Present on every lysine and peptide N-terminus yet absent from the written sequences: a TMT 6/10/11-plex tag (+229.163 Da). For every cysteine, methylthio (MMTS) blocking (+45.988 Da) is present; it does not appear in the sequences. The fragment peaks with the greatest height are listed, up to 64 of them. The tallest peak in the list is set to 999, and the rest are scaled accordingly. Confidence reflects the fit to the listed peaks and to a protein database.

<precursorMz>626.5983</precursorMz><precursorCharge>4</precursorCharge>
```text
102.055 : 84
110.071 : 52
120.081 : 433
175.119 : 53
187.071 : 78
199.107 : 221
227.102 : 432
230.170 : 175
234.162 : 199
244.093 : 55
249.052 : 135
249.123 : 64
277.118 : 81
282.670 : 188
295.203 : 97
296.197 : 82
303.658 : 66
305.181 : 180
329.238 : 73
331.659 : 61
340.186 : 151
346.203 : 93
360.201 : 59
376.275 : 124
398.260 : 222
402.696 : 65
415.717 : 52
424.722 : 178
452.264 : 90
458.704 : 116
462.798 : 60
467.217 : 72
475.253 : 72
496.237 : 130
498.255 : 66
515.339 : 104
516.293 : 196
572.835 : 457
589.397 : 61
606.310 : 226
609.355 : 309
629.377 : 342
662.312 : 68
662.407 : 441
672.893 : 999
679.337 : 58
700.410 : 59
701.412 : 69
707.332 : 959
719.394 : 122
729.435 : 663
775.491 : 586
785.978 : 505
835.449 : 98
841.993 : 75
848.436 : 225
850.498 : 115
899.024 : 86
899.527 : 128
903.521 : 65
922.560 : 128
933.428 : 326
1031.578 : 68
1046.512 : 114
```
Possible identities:
  VS(ph)PNPELLSLLQNAEGKR, firm
Formula: C101[13C]8H186N27[15N]2O35P
Mass error: +1.1 ppm
Residues whose order the peaks leave open: P3-N4, N13-E15, G16-K17
Interpreted peaks: 102.055: E immonium | 175.119: y1 | 187.071: internal EG | 199.107: internal PE-CO | 227.102: internal PE | 230.170: intact tag | 295.203: y3++ | 329.238: b1 | 340.186: internal PEL | 398.260: b2-H3PO4 | 452.264: y6++ | 496.237: b2 | 516.293: y7++ | 572.835: y8++ | 589.397: y3 | 609.355: b4-H3PO4 | 629.377: y9++ | 672.893: y10++ | 679.337: a4 | 701.412: y4-NH3 | 707.332: b4 | 729.435: y11++ | 785.978: y12++ | 835.449: b6-H3PO4 | 850.498: y13++ | 899.024: y14++ | 899.527: y14++ isotope | 903.521: y6 | 933.428: b6 | 1031.578: y7 | 1046.512: b7

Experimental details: Organism of origin: Mus musculus. Recorded for this sample: strain: C57BL/6J; material: quadriceps muscle; extract: TiO2 phosphopeptide enrichment (acetyl-lysine flow-through); sex: male; mixed groups: young, aged, aged + Corylin, pooled reference. Digestion was done with trypsin. The experiment used Orbitrap Fusion Lumos as its mass spectrometer.